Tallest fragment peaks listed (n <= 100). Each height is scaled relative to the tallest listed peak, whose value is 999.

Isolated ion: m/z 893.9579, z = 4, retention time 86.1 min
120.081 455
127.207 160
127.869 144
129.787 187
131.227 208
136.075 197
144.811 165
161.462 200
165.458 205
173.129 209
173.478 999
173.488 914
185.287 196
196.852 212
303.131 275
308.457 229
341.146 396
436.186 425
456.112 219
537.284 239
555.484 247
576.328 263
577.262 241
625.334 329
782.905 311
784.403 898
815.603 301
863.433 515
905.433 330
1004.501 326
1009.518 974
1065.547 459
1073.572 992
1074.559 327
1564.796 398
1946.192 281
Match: ISSLM[Oxidation]HVPPSLFTEPNEISQYLPIKEAVC[Carbamidomethyl]EK
Confidence: 60%
Competing matches: other [40%]
Precursor neutral mass: 3571.802 Da
Peaks accounted for: 120.081 = F immonium; 136.075 = Y immonium; 173.129 = a2; 341.146 = int. EPN; 436.186 = y3; 537.284 = y9^2; 782.905 = y13^2; 784.403 = b7; 863.433 = y7; 1009.518 = y17^2; 1065.547 = b10; 1073.572 = y9; 1564.796 = y13

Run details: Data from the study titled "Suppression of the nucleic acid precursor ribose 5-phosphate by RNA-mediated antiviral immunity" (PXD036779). Sample source (organism): Homo sapiens. Experimental condition: strain: HEK293 (PKR suppressed); material: cells; time: 48 h after transfection; extract: GFP-Trap pull-down, tryptic digest. Digestion protease: trypsin. Spectrometer: Orbitrap Fusion.